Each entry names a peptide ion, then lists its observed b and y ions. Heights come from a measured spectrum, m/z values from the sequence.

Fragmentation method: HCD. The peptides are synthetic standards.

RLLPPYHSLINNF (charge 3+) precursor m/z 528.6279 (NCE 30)
166.086 50 y1
280.129 6 y2
383.277 55 b3
439.256 45 b7++
482.772 100 b8++
539.314 43 b9++
595.856 21 b10++
652.877 15 b11++
709.899 6 b12++
714.388 17 y12++
740.445 30 b6
877.504 11 b7

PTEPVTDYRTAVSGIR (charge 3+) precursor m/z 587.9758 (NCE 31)
175.119 3 y1
199.108 10 b2
328.150 7 b3
432.257 1 y4
511.791 53 y9++
524.271 1 b5
531.325 1 y5
569.304 3 y10++
619.828 7 y11++
669.362 6 y12++
703.410 1 y7
717.889 100 y13++
740.346 3 b7
782.410 36 y14++
832.934 50 y15++

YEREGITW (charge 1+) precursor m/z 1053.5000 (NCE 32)
293.113 28 b2
306.145 22 y2
449.214 58 b3
578.257 28 b4
635.278 15 b5
748.362 28 b6
761.394 100 y6
849.410 43 b7

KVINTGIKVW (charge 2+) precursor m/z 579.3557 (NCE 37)
205.097 100 y1
228.171 16 b2
304.166 17 y2
341.255 12 b3
432.261 25 y3
477.311 6 b9++
515.308 10 y9++
602.366 3 y5
613.367 23 b6
703.414 5 y6
726.451 56 b7
817.457 9 y7
854.546 13 b8
930.541 12 y8

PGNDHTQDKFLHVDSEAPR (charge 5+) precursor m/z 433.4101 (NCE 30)
136.589 11 y2++
155.081 8 b2
172.108 3 y3++
175.119 33 y1
261.109 6 b5++
269.124 3 b3
272.172 100 y2
311.633 4 b6++
343.209 45 y3
375.662 3 b7++
384.151 9 b4
418.535 2 b11+++
433.567 5 y11+++
455.723 3 y8++
464.221 28 b12+++
472.251 10 y4
497.244 12 b13+++
512.265 2 y9++
521.210 7 b5
535.587 28 b14+++
548.278 2 y14+++
559.283 23 y5
564.597 21 b15+++
585.799 3 y10++
607.611 4 b16+++
627.299 2 b11++
674.310 16 y6
695.829 11 b12++
773.379 3 y7
802.876 2 b14++
846.392 3 b15++
865.344 3 b8
910.438 1 y8

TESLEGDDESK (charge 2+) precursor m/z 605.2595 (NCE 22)
147.113 2 y1
231.098 92 b2
234.145 6 y2
318.130 20 b3
363.187 2 y3
390.156 1 y7++
431.214 8 b4
446.698 1 y8++
478.214 4 y4
490.214 9 y9++
554.736 4 y10++
560.256 13 b5
593.241 4 y5
617.278 1 b6
650.263 44 y6
732.305 1 b7
779.305 40 y7
847.332 1 b8
892.389 16 y8
976.374 2 b9
979.421 100 y9
1063.406 1 b10
1108.464 1 y10

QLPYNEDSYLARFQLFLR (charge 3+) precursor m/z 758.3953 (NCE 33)
175.119 6 y1
242.150 7 b2
288.203 1 y2
339.203 1 b3
435.271 1 y3
490.295 1 y7++
525.814 1 y8++
548.355 1 y4
582.356 2 y9++
663.888 2 y10++
676.414 1 y5
707.404 23 y11++
764.917 10 y12++
799.386 1 b13++
823.482 2 y6
829.438 8 y13++
886.460 32 y14++
967.992 23 y15++
1016.518 100 y16++
1073.060 1 y17++
1597.765 1 b13

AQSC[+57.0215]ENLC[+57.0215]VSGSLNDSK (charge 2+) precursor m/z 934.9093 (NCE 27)
147.113 3 y1
200.103 30 b2
234.145 21 y2
287.135 10 b3
349.172 12 y3
447.166 4 b4
463.215 19 y4
576.208 6 b5
576.299 13 y5
663.331 9 y6
690.251 11 b6
711.830 2 y13++
720.352 39 y7
791.845 7 y14++
803.335 27 b7
807.384 100 y8
835.361 33 y15++
899.391 4 y16++
906.453 41 y9
963.366 8 b8
1062.434 18 b9
1066.483 92 y10
1149.466 4 b10
1179.567 21 y11
1293.610 27 y12
1406.604 3 b13
1422.653 15 y13
1582.684 6 y14
1635.674 2 b15
1669.716 11 y15

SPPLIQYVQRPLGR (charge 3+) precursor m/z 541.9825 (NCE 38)
175.119 11 y1
185.092 13 b2
232.140 1 y2
282.145 3 b3
363.722 2 y6++
413.256 1 y7++
442.277 7 y4
494.788 4 y8++
558.817 10 y9++
615.359 21 y10++
636.372 1 b6
671.901 20 y11++
720.428 100 y12++

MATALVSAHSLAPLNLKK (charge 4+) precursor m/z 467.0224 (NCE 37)
147.113 40 y1
203.085 61 b2
275.208 67 y2
356.739 16 y6++
388.292 19 y3
502.335 55 y4
560.846 30 y10++
615.419 17 y5
639.880 45 y12++
689.414 31 y13++
712.472 83 y6
745.956 15 y14++
783.509 68 y7
896.593 14 y8
983.625 100 y9

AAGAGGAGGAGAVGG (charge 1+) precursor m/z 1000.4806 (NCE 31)
200.103 9 b3
232.129 8 y3
271.140 10 b4
303.166 3 y4
328.162 19 b5
360.188 7 y5
385.183 63 b6
431.225 5 y6
456.220 44 b7
488.246 13 y7
513.242 30 b8
545.268 27 y8
570.263 66 b9
616.305 9 y9
641.300 63 b10
673.326 11 y10
698.322 65 b11
730.348 15 y11
769.359 100 b12
801.385 4 y12
858.406 13 y13
868.427 48 b13
925.449 8 b14
929.444 1 y14

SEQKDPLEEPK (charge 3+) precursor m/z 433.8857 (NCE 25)
147.113 5 y1
217.082 54 b2
244.166 83 y2
251.629 1 y4++
294.635 17 b5++
308.171 1 y5++
343.161 26 b6++
345.140 6 b3
356.697 34 y6++
373.208 9 y3
399.703 4 b7++
414.211 2 y7++
464.225 3 b8++
473.235 6 b4
478.258 17 y8++
502.251 100 y4
528.746 1 b9++
542.288 41 y9++
588.262 50 b5
606.809 9 y10++
615.335 21 y5
685.315 35 b6
712.388 47 y6
798.399 5 b7
827.415 18 y7
927.442 2 b8
955.509 2 y8
1056.484 1 b9

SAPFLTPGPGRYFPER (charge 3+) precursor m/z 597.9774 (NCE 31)
159.076 6 b2
175.119 11 y1
256.129 2 b3
401.214 2 y3
403.198 1 b4
434.227 1 y6++
511.264 2 y8++
516.282 1 b5
539.775 3 y9++
548.283 4 y4
588.301 73 y10++
638.825 52 y11++
695.367 100 y12++
696.359 2 b13++
711.346 2 y5
768.902 63 y13++
817.428 30 y14++
1021.521 1 y8
1175.596 1 y10